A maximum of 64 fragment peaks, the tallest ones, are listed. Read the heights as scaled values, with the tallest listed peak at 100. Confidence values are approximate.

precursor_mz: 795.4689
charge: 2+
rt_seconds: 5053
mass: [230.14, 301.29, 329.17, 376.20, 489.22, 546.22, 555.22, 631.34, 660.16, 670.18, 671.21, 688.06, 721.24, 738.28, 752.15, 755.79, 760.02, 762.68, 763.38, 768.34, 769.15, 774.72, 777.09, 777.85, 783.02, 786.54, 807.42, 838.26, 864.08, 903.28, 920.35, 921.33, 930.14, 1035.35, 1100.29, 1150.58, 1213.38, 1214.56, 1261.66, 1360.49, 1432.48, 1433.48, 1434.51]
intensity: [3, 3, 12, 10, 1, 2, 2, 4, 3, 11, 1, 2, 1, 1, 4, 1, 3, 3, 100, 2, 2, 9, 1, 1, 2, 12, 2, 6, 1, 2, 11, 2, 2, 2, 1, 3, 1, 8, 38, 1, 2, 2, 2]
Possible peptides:
1. [+229.1629]-VPEDLFNGLK[+229.1629] (prob. 0.99)
PTMs: a TMT 6/10/11-plex tag on the N-terminus and a TMT 6/10/11-plex tag on K10 | Molecular formula: C68[13C]8H122N14[15N]2O20 | Share of listed intensity explained: 43% | Backbone bonds with an ion: 7 of 9 | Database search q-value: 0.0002 | Taxon: Mus musculus | Observed mass: 1588.923 Da
Fragment ions: a1 = 301.29; b1 = 329.17; y1 = 376.20; y2 = 489.22; y3 = 546.22; y9^2+ = 631.34; y4 = 660.16; b4 = 670.18; b4 iso1 = 671.21; p-18^2+ = 786.54; y5 = 807.42; y6 = 920.35; y6 iso1 = 921.33; b9 = 1214.56; y9 = 1261.66

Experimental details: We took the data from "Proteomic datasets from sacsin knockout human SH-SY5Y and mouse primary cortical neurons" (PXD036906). Material from Mus musculus was analysed. enzyme=trypsin. The fragmentation method was CID. The fragment scans are low resolution (about ±0.5 m/z).